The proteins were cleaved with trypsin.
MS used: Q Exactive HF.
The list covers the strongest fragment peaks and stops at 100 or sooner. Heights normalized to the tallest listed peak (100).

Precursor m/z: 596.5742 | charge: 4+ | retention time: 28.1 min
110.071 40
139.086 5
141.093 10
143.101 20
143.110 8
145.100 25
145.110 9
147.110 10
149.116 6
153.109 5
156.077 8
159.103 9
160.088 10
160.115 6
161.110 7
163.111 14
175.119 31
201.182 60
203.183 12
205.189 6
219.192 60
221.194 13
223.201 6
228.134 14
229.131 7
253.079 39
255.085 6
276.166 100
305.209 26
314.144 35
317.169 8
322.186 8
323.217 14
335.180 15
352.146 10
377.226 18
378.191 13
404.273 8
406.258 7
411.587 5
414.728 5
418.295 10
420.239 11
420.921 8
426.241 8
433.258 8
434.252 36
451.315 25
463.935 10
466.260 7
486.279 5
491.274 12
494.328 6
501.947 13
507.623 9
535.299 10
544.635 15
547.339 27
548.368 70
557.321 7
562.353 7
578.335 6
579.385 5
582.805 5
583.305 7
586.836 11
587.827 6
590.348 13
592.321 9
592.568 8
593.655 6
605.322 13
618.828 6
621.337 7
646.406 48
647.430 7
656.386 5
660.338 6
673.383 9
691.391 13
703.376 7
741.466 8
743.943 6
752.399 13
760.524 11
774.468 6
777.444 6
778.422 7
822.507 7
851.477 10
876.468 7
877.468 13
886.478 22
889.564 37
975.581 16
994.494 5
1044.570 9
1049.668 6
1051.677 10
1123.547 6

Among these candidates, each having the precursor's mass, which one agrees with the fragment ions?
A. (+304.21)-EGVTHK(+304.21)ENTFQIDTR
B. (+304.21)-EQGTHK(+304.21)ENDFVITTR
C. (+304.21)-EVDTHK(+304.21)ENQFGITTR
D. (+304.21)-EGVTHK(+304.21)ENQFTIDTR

Candidate D, (+304.21)-EGVTHK(+304.21)ENQFTIDTR. Counting the matched b and y ions gives 15 for A, 6 for B, 4 for C and 18 for D.

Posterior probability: 99%
Peaks accounted for: immonium H at 110.071 | y1 at 175.119 | y2 at 276.166 | a1 at 406.258 | b5++ at 414.728 | b6+++ at 420.921 | b1 at 434.252 | b7+++ at 463.935 | b2 at 491.274 | b8+++ at 501.947 | b9+++ at 544.635 | a3 at 562.353 | b3 at 590.348 | parent-NH3++++ at 592.321 | parent-NH3++++ isotope at 592.568 | b10+++ at 593.655 | y5 at 605.322 | b4-H2O at 673.383 | b4 at 691.391 | b13+++ at 703.376 | y6 at 752.399 | y10++ at 778.422 | y8 at 994.494 | y9 at 1123.547